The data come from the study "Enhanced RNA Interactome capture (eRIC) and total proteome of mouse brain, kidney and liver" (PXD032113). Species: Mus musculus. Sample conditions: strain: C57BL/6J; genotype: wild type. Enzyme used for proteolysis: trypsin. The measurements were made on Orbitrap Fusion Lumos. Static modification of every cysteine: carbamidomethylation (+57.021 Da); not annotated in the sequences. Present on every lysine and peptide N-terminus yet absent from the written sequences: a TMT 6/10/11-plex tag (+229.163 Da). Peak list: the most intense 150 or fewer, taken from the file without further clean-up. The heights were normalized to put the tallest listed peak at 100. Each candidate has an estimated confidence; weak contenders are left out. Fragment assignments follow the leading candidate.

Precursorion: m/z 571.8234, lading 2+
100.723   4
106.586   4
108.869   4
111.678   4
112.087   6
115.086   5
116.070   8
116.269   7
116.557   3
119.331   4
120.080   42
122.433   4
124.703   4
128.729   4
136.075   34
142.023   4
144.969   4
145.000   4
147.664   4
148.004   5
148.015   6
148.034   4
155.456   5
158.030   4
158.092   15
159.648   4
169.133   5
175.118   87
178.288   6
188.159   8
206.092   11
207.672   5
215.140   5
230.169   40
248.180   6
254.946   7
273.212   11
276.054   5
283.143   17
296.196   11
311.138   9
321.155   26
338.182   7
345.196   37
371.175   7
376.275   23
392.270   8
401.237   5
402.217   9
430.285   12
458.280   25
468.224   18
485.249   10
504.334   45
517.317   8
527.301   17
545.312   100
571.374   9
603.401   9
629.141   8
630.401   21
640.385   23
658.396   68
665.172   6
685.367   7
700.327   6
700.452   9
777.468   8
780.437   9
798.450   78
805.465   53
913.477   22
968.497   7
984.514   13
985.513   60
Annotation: y_1 +R (175.118) | y_2 +Y (338.182) | y_3 +F (485.249) | y_5 +SI (685.367) | y_6 +L (798.450) | b_1 +D (345.196) | b_2 +L (458.280) | b_3 +S (545.312) | b_4 +I (658.396) | b_5 +F (805.465) | y_1-NH3 (158.092) | y_2-NH3 (321.155) | y_3-NH3 (468.224) | y_6-H2O (780.437) | b_3-H2O (527.301) | b_4-H2O (640.385) | a_2 (430.285) | a_3 (517.317) | a_4 (630.401) | a_5 (777.468) | int. FY-CO (283.143) | int. FY (311.138) | R-NH3 immonium (112.087) | F immonium (120.080) | Y immonium (136.075) | cleaved tag (230.169)
Peptide call: DLSIFYR (secure, 98%)
Chemical formula: C51[13C]4H84N11[15N]O14
Theoretical neutral mass: 1141.6334 Da
Explained intensity: 65%
Bond coverage: 6 of 6
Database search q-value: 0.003
Taxon: Mus musculus